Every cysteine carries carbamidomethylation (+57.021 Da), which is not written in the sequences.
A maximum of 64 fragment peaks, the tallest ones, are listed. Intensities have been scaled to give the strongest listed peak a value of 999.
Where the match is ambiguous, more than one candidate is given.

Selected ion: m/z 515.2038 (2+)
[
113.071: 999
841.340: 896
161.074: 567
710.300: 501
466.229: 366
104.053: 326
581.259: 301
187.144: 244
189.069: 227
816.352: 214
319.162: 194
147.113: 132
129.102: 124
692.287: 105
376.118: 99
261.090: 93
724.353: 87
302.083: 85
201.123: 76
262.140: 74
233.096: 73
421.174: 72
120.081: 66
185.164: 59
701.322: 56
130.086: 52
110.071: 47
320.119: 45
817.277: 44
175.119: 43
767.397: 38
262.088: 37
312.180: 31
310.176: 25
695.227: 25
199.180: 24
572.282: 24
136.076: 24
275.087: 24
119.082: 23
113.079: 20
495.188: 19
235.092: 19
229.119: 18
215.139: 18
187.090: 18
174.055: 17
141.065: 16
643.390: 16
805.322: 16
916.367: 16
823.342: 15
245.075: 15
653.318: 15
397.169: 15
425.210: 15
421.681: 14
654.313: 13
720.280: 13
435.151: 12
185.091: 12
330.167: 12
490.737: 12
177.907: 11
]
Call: GMMEDFGDK
Estimated confidence: near certain
Theoretical neutral mass: 1028.3943 Da; Bond coverage: 7 of 8; Stretches of unproven order: G1-M2
Labelled peaks:
147.113 → y1
262.140 → y2
319.162 → y3
466.229 → y4
581.259 → y5
710.300 → y6
841.340 → y7
421.174 → y7^2
189.069 → b2
129.102 → y1-H2O
130.086 → y1-NH3
692.287 → y6-H2O
161.074 → a2
233.096 → internal-ME-CO
245.075 → internal-ED
261.090 → internal-ME
376.118 → internal-MED
435.151 → internal-DFGD
104.053 → immonium M
120.081 → immonium F

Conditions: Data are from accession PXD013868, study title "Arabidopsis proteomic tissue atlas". Sampled organism(s): Arabidopsis thaliana. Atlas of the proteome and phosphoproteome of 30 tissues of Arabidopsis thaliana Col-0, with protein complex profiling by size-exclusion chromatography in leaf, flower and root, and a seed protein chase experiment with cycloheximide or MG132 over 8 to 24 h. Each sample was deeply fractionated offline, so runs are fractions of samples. Recorded for this sample: strain: Columbia-0; genotype: wild type. Digested with trypsin. For these measurements the instrument was Q Exactive HF and fragmentation was done by HCD.